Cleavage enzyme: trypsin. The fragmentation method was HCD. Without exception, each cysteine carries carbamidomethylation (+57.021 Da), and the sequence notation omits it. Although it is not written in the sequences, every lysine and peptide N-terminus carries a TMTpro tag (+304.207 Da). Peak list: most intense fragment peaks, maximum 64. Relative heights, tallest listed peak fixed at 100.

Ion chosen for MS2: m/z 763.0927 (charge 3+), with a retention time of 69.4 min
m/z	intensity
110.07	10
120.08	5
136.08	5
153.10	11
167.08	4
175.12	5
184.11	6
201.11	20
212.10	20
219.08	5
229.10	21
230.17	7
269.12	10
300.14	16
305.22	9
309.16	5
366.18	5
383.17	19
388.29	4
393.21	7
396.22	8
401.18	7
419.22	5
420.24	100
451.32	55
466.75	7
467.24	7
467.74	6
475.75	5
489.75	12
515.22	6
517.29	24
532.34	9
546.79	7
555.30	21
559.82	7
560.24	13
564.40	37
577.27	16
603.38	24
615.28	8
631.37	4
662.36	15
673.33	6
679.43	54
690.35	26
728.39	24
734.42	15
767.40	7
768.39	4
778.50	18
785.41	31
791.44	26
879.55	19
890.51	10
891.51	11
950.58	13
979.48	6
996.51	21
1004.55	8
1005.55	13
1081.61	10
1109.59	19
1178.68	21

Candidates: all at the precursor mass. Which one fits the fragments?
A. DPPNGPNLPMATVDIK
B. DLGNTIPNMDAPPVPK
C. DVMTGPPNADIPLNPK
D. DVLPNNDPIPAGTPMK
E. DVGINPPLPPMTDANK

Choice A (DPPNGPNLPMATVDIK).

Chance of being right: 0.99
Ion assignments: 420.24 = b1, 451.32 = y1, 679.43 = y3, 564.40 = y2, 785.41 = b5, 728.39 = b4, 517.29 = b2, 1178.68 = y8, 229.10 = int(PM), 996.51 = b7, 212.10 = int(PN), 201.11 = int(PM-CO), 1109.59 = b8, 879.55 = y5, 778.50 = y4, 300.14 = int(PMA), 577.27 = int(PPNGPN), 950.58 = y6, 269.12 = int(PNG), 305.22 = cleaved tag, 615.28 = int(PMATVD), 767.40 = b5-H2O, 401.18 = int(PMAT), 184.11 = int(PN-CO), 979.48 = b7-NH3, 309.16 = int(PPN), 366.18 = int(PPNG), 768.39 = b5-NH3